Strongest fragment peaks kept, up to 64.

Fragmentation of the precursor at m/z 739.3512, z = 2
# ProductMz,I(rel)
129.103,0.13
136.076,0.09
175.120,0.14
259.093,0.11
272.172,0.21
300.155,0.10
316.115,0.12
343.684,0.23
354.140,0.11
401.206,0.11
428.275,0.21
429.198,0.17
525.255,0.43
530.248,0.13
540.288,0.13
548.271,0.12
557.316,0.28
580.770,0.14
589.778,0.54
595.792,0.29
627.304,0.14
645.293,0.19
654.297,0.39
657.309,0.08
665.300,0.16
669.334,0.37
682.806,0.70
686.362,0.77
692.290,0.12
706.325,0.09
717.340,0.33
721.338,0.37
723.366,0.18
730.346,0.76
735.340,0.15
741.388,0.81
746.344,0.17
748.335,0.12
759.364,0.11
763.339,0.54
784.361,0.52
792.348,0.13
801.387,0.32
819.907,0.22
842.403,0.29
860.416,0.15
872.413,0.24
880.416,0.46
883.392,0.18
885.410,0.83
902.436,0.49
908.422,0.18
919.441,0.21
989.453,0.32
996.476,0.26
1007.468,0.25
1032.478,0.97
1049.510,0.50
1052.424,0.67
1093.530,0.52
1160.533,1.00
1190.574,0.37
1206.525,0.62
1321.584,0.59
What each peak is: 175.120: y_1 +R; 272.172: y_2 +P; 428.275: y_3 +R; 557.316: y_4 +E; 686.362: y_5 +E; 801.387: y_6 +D; 902.436: y_7 +T; 1049.510: y_8 +F; 525.255: y_8²⁺; 589.778: y_9²⁺ +E; 654.297: y_10²⁺ +E; 682.806: y_11²⁺ +G; 300.155: b_3 +LGE; 429.198: b_4 +E; 792.348: b_7 +FTD; 1206.525: b_10 +EER; 540.288: y_4-NH3; 669.334: y_5-NH3; 784.361: y_6-NH3; 885.410: y_7-NH3; 1032.478: y_8-NH3; 1160.533: y_9-H2O; 580.770: y_9-H2O²⁺; 645.293: y_10-H2O²⁺; 401.206: a_4; 730.346: precursor-H2O²⁺; 259.093: EE internal; 316.115: GEE internal
Candidates, best first:
1) LGEEFTDEERPR (confident, 99%)
Modifications: none
Molecular formula: C62H96N18O24
Precursor error: +2.3 ppm
Protein match: Corepressor complex CRC230 (BN1205_106750, A0A0F7V117)
Observed mass: 1476.688 Da
Order not fixed by the main ion series: none

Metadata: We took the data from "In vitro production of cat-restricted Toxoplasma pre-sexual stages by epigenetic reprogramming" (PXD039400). Species in the dataset: Homo sapiens and Toxoplasma gondii RH. The sample: strain: RH AP2XII-1 mAID / AP2XI-2 mAID; material: infected human foreskin fibroblast cells; genotype: AP2XII-1 and AP2XI-2 conditional double knockdown (auxin-inducible degron); treatment: indole-3-acetic acid (AP2 depletion); time: 48 h; medium: DMEM with 10% fetal bovine serum. Enzyme used for proteolysis: trypsin. Instrument for these spectra: Q Exactive HF.